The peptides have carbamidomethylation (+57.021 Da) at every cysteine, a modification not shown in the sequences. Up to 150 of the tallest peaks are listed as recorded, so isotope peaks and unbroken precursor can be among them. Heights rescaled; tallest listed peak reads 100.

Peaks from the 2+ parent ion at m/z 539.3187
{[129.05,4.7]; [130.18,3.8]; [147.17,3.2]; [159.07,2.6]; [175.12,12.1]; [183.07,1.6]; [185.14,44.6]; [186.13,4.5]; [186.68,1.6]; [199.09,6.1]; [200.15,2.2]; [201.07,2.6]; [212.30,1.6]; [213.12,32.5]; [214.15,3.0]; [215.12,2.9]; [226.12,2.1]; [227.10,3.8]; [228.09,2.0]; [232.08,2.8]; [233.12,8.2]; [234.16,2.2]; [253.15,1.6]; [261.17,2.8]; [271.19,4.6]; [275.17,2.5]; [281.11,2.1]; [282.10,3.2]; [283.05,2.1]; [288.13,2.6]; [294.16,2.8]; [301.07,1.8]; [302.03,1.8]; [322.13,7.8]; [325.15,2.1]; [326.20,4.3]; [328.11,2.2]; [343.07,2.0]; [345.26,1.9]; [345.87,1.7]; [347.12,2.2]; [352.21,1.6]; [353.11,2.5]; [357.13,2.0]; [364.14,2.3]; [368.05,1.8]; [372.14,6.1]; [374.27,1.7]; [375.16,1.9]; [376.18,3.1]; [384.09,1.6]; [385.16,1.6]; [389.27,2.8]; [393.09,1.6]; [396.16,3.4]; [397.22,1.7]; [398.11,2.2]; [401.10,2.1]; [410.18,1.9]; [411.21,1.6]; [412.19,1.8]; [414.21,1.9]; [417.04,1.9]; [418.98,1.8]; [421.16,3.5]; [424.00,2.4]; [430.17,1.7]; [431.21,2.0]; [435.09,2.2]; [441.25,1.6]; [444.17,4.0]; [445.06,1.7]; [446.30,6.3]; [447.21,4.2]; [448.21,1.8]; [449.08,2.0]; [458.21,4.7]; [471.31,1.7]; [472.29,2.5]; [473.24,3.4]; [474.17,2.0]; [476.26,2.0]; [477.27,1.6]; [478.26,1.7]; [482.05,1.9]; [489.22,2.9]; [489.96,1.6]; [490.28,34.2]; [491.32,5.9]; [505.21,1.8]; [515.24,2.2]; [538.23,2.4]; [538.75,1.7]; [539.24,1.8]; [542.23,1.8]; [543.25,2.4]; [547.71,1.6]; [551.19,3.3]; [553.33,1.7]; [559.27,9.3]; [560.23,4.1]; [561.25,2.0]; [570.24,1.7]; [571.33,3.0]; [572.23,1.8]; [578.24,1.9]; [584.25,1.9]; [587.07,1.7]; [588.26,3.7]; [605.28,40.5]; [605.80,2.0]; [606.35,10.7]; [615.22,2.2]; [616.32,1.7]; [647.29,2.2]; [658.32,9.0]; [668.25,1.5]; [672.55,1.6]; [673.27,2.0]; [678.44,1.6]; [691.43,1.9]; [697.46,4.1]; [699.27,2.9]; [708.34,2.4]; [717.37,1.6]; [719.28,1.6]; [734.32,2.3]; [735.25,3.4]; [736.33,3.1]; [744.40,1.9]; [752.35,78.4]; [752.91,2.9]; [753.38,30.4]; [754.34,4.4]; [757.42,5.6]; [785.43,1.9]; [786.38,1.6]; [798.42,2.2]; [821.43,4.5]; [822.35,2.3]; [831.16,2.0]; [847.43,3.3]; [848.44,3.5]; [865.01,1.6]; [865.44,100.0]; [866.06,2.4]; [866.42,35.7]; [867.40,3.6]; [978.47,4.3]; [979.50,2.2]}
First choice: VIIFDTTLR (prob. 0.99)
Modifications: none
Elemental formula: C50H84N12O14
Calculated mass: 1076.6230 Da
Precursor error: -0.1 ppm
Share of listed intensity explained: 48%
Cleavages seen: 8 of 8
From protein: 2-isopropylmalate synthase (leuA, Q112U2)
Residues: 8-16
Residues the ladder does not order: none
Assignments: y1 at 175.12; a2 at 185.14; b2 at 213.12; y2-NH3 at 271.19; y2 at 288.13; b3 at 326.20; y3 at 389.27; y4-H2O at 472.29; y4 at 490.28; y4 M+1 at 491.32; y5 at 605.28; y6-H2O at 734.32; y6 at 752.35; y7-H2O at 847.43; y7-NH3 at 848.44; y7 at 865.44; y8 at 978.47; y8 M+1 at 979.50

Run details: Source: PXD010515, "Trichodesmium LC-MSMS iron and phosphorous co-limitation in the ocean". Biological source: Trichodesmium erythraeum IMS101. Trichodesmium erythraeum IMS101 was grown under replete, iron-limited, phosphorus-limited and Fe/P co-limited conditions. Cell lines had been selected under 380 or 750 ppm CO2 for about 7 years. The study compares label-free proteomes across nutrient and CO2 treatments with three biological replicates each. The digesting enzyme was trypsin. The measurements were made on Orbitrap Fusion. Fragment masses are of low resolution, good to about 0.5 m/z.